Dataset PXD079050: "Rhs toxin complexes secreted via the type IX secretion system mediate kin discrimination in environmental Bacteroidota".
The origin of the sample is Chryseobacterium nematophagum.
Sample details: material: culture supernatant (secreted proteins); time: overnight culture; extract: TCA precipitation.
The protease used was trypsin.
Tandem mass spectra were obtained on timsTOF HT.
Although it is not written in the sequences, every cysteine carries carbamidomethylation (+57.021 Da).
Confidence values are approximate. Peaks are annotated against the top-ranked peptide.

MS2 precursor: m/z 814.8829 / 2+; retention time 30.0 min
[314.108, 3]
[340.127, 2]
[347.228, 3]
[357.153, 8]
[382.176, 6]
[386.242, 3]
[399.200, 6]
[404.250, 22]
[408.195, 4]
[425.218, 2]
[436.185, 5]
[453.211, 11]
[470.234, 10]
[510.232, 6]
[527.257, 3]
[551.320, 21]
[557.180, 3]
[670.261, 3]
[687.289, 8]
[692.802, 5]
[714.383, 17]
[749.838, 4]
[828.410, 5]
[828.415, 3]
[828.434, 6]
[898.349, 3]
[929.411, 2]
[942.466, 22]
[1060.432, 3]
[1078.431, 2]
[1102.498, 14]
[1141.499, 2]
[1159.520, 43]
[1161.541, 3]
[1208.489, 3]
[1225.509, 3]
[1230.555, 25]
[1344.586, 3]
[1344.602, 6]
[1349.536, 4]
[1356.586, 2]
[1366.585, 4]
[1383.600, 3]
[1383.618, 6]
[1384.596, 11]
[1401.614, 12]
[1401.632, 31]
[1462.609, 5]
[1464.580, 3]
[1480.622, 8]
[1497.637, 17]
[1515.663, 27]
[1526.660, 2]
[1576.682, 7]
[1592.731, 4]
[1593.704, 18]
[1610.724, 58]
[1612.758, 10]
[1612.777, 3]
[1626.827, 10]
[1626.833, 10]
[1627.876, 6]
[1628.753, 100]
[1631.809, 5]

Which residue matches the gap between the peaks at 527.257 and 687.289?
Measured gap 160.032 versus residue mass 160.031: a match to cysteine (C) with carbamidomethylation.

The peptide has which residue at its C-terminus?
K (lysine).

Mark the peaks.
| m/z | ion |
|---|---|
| 347.228 | y3 +TVK |
| 404.250 | y4 +G |
| 551.320 | y5 +F |
| 714.383 | y6 +Y |
| 828.434 | y7 +N |
| 942.466 | y8 +N |
| 1102.498 | y9 +C |
| 1159.520 | y10 +G |
| 1230.555 | y11 +A |
| 1344.602 | y12 +N |
| 1401.614 | y13 +G |
| 1515.663 | y14 +N |
| 399.200 | b4 |
| 470.234 | b5 +A |
| 527.257 | b6 +G |
| 687.289 | b7 +C |
| 1078.431 | b10 +NNY |
| 1225.509 | b11 +F |
| 386.242 | y4-H2O |
| 1141.499 | y10-H2O |
| 1383.618 | y13-H2O |
| 1384.596 | y13-NH3 |
| 692.802 | y13-NH3 2+ |
| 1497.637 | y14-H2O |
| 382.176 | b4-NH3 |
| 453.211 | b5-NH3 |
| 510.232 | b6-NH3 |
| 670.261 | b7-NH3 |
| 898.349 | b9-NH3 |
| 1060.432 | b10-H2O |
| 1208.489 | b11-NH3 |
| 1628.753 | precursor |
| 357.153 | internal-NGNA |

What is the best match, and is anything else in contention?
INGNAGCNNYFGTVK (0.99)

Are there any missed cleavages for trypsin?
None present.

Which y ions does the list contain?
y3, y4, y5, y6, y7, y8, y9, y10, y11, y12, y13 and y14.

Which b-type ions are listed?
b4, b5, b6, b7, b10 and b11.

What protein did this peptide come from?
META domain-containing protein (D1632_12950, A0A3M7LAD6), residues 60 to 74 (other genes whose proteins hold it: 1).